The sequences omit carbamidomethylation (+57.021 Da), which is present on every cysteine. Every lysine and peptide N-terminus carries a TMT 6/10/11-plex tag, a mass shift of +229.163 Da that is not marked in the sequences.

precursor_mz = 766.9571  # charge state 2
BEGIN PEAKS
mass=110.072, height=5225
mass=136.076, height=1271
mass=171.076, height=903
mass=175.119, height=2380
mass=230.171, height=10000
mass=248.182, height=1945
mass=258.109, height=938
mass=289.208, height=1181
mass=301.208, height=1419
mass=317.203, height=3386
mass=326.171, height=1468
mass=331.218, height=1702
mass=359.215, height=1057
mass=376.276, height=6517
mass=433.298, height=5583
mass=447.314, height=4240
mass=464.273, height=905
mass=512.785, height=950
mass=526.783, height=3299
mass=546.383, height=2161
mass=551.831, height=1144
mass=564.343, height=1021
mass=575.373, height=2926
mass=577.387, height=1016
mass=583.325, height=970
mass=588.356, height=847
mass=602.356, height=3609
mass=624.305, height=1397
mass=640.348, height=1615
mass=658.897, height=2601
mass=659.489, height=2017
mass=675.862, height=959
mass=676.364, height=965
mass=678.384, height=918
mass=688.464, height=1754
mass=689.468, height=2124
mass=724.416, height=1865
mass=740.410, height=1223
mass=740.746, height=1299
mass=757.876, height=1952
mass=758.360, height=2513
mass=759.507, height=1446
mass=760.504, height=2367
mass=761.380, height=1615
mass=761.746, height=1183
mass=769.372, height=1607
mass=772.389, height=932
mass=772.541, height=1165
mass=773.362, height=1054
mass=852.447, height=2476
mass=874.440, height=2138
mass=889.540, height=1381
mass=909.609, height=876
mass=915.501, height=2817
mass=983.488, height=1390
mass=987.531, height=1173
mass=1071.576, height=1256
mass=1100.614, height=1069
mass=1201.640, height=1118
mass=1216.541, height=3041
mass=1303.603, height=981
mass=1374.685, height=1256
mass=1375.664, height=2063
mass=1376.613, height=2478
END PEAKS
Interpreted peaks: 110.072 [Imm-H]; 136.076 [Imm-Y]; 230.171 [tag ion]; 301.208 [b1]; 376.276 [y1]; 433.298 [y2]; 464.273 [b2]; 546.383 [y3]; 624.305 [b3]; 874.440 [b5]; 909.609 [y6]; 987.531 [b6]; 1100.614 [b7]
Candidates, best first:
- AYCHILLGK: very high
Backbone bonds with an ion: 7 of 8
Organism: Rattus norvegicus

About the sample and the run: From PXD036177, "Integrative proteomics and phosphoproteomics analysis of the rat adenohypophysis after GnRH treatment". Biological source: Rattus norvegicus. The sample: material: adenohypophysis; multiplexed conditions: negative control and GnRH (gonadorelin) treated. The protease here was trypsin. Fragmentation by HCD; spectra measured on Q Exactive HF.